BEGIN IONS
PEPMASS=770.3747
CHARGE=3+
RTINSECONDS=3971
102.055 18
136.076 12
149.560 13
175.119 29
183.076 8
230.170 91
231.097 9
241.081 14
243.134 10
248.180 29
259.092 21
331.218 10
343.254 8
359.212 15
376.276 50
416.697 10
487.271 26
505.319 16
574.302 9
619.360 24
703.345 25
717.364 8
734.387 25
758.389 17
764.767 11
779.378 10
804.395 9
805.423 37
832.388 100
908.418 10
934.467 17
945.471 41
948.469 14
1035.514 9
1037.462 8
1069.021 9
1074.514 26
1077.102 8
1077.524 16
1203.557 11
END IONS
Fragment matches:
376.276: y(1) +K(tmt)
505.319: y(2) +E
619.360: y(3) +N
734.387: y(4) +D
805.423: y(5) +A
934.467: y(6) +E
1035.514: y(7) +T
359.212: b(1) +(tmt)-E
487.271: b(2) +Q
574.302: b(3) +S
703.345: b(4) +E
832.388: b(5) +E
945.471: b(6) +L
1074.514: b(7) +E
1203.557: b(8) +E
717.364: y(4)-NH3
331.218: a(1)
804.395: a(5)
231.097: int. TE
241.081: int. EE-H2O
243.134: int. EL
259.092: int. EE
102.055: imm(E)
230.170: whole tag
Candidate: (tmt)-EQSEELEEATEADNEK(tmt)
Confidence: 99%
Molecular formula: C89[13C]8H155N21[15N]2O41
Calculated monoisotopic mass: 2308.0960 Da
Precursor error: +2.7 ppm
Bond coverage: 15 of 15
Measured neutral mass: 2308.102 Da
Order taken from the database: none

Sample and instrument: The sample was obtained from Sus scrofa domesticus. Sample details: strain: Large White; material: myocardial tissue. Protease used: trypsin. The spectra come from Orbitrap Fusion, and fragmentation was by HCD.